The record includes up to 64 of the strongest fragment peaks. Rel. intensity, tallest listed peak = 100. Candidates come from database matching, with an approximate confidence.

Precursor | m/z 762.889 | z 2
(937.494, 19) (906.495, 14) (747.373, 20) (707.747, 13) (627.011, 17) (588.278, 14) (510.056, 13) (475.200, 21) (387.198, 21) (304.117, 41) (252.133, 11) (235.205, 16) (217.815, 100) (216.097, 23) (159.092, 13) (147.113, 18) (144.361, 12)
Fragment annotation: {"y1 +K": 147.113, "y8": 937.494, "b4": 475.200, "b5 +L": 588.278}
Leading candidate: (pyro)-QPEHLGLDQYTIK (confidence 90%)
Modifications: cyclisation to pyroglutamate on the N-terminus | Calculated mass: 1523.7620 Da | Matched intensity: 19% | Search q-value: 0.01 | Observed mass: 1523.763 Da

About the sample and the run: Species: Bos taurus. Digestion was done with trypsin. The instrument was Q Exactive HF, and the fragmentation method was HCD.